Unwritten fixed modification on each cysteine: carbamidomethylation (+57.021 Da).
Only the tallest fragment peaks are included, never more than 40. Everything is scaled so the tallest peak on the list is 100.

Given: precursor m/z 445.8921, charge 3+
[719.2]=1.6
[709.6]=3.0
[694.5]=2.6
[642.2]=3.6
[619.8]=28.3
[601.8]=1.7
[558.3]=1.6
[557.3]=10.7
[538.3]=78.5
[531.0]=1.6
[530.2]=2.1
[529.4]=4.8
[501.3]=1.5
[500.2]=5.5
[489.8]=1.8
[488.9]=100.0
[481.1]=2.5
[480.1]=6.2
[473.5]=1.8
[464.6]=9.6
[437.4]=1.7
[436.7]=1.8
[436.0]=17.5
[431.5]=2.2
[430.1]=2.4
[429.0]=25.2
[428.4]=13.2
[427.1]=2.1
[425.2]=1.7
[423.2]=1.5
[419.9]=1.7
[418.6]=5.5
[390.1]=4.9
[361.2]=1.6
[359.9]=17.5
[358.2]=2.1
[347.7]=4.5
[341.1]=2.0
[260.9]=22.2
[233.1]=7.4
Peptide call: PYVPGQHGPNNR
Match probability: 0.99
Other contenders: -
Modified residues: none | Precursor error: +4.9 ppm | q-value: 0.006 | From protein: Small ribosomal subunit protein uS4 (rpsD, A0A2T5IR70) | Position in protein: 30-41 | Precursor neutral mass: 1334.654 Da | Stretches of unproven order: P4-Q6, P9-R12
Peak assignments:
[719.2]=1.6 (unassigned)
[709.6]=3.0 (unassigned)
[694.5]=2.6 (unassigned)
[642.2]=3.6 (b6)
[619.8]=28.3 (y11++)
[601.8]=1.7 (unassigned)
[558.3]=1.6 (y5 13C)
[557.3]=10.7 (y5)
[538.3]=78.5 (y10++)
[531.0]=1.6 (unassigned)
[530.2]=2.1 (unassigned)
[529.4]=4.8 (unassigned)
[501.3]=1.5 (y4 13C)
[500.2]=5.5 (y4)
[489.8]=1.8 (unassigned)
[488.9]=100.0 (y9++)
[481.1]=2.5 (unassigned)
[480.1]=6.2 (unassigned)
[473.5]=1.8 (unassigned)
[464.6]=9.6 (unassigned)
[437.4]=1.7 (unassigned)
[436.7]=1.8 (unassigned)
[436.0]=17.5 (unassigned)
[431.5]=2.2 (unassigned)
[430.1]=2.4 (unassigned)
[429.0]=25.2 (unassigned)
[428.4]=13.2 (unassigned)
[427.1]=2.1 (unassigned)
[425.2]=1.7 (unassigned)
[423.2]=1.5 (unassigned)
[419.9]=1.7 (unassigned)
[418.6]=5.5 (b8++)
[390.1]=4.9 (b7++)
[361.2]=1.6 (unassigned)
[359.9]=17.5 (unassigned)
[358.2]=2.1 (unassigned)
[347.7]=4.5 (y6++)
[341.1]=2.0 (unassigned)
[260.9]=22.2 (b2)
[233.1]=7.4 (a2)

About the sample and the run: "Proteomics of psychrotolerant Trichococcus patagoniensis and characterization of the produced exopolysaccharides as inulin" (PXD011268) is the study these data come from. The biological source of the sample is Trichococcus patagoniensis. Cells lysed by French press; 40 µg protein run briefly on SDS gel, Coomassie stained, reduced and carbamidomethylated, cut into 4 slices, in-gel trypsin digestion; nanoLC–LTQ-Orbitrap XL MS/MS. Conditions of this sample: strain: DSM 18806T; material: cells; treatment: growth at 30 °C; extract: French press lysate, in-gel tryptic digest; fraction: gel slice c. The peptides come from proteins digested with trypsin. Frag. method: CID. Expect fragment mass errors of up to 0.5 m/z.